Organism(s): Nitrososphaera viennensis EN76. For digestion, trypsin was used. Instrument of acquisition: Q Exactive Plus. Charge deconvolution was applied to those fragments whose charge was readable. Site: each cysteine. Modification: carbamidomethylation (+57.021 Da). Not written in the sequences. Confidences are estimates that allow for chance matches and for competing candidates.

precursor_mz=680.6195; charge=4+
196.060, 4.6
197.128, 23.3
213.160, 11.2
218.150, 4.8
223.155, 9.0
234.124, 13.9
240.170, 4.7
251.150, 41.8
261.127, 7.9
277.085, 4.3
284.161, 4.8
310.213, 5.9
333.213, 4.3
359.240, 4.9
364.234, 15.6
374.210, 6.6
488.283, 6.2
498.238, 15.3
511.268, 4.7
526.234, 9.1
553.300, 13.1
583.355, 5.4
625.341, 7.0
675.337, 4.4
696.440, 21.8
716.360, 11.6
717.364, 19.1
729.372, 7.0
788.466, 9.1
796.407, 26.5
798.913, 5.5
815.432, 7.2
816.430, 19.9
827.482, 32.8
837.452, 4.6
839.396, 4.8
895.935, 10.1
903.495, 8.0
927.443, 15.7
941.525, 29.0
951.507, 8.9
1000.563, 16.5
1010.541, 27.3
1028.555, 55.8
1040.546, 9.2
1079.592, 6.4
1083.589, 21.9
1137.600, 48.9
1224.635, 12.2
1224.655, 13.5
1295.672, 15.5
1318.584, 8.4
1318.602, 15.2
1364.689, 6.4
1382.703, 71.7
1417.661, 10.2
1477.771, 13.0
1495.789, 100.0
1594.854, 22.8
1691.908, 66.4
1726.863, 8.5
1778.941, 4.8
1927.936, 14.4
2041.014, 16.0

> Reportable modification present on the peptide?
No.

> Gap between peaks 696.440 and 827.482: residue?
Peak-to-peak difference 131.042; matches methionine (M), residue mass 131.040.

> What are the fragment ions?
218.150 is y_2 +AK; 788.466 is y_7; 903.495 is y_8 +D; 1040.546 is y_9 +H; 1137.600 is y_10 +P; 1224.635 is y_11 +S; 1295.672 is y_12 +A; 1382.703 is y_13 +S; 1495.789 is y_14 +I; 1594.854 is y_15 +V; 1691.908 is y_16 +P; 1778.941 is y_17 +S; 213.160 is b_2 +VI; 583.355 is b_5 +VRD; 696.440 is b_6 +I; 827.482 is b_7 +M; 941.525 is b_8 +N; 1028.555 is b_9 +S; 1364.689 is y_13-H2O; 1477.771 is y_14-H2O; 837.452 is y_16-H2O(2+); 1010.541 is b_9-H2O; 1000.563 is a_9; 197.128 is internal PV; 284.161 is internal SPV; 310.213 is internal PVI

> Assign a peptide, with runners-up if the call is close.
1) VIVRDIMNSPVISASPHDTVRDVAK, 0.99

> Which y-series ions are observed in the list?
y2, y7, y8, y9, y10, y11, y12, y13, y14, y15, y16 and y17.

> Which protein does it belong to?
Putative signal-transduction protein (NVIE_022870, A0A060HTX1), residues 20 to 44.